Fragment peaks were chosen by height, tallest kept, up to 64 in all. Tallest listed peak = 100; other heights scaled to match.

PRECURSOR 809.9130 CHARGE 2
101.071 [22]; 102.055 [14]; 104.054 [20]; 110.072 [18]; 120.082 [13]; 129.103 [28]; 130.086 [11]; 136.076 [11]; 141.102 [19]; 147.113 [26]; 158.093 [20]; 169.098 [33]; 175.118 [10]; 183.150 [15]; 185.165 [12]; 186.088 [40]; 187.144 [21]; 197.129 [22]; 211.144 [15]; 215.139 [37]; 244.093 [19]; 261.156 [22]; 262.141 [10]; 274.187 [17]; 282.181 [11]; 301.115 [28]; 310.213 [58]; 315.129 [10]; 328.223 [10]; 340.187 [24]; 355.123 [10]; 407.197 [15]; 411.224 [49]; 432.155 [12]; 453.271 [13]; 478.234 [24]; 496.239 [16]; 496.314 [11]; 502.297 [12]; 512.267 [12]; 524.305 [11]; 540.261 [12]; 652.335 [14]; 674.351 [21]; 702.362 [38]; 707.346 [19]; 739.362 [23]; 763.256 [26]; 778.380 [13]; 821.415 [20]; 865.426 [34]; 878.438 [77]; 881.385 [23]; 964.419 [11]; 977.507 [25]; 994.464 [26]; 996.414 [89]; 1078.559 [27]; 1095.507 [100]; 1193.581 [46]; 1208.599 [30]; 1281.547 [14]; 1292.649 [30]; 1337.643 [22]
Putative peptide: APLEITEYPCVEVR
Match confidence: confident
Other candidates: nothing close
Modifications: none; Elemental formula: C72H115N17O23S; Calculated monoisotopic mass: 1617.8072 Da; Explained intensity: 33%; Cleavages seen: 10 of 13; Source protein: Ankyrin-2 (ANK2, Q01484); Position in protein: 1607-1620; Order taken from the database: A1-P2, P9-C10, V11-E12
Annotated peaks: 102.055 is E immonium; 136.076 is Y immonium; 141.102 is a2; 158.093 is y1-NH3; 169.098 is b2; 175.118 is y1; 274.187 is y2; 282.181 is b3; 340.187 is int PLE; 411.224 is b4; 453.271 is int PLEI; 496.314 is a5; 502.297 is y4; 524.305 is b5; 702.362 is y6; 865.426 is y7; 994.464 is y8; 1095.507 is y9; 1208.599 is y10; 1337.643 is y11

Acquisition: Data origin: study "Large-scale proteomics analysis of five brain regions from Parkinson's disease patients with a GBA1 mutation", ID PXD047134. Organism: Homo sapiens. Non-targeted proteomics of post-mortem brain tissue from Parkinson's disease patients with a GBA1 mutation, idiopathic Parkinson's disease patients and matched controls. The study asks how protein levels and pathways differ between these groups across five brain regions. The sample: material: brain tissue; clinical group: idiopathic Parkinson's disease. Proteolysis: trypsin. Tandem mass spectra were obtained on Q Exactive HF by means of HCD fragmentation.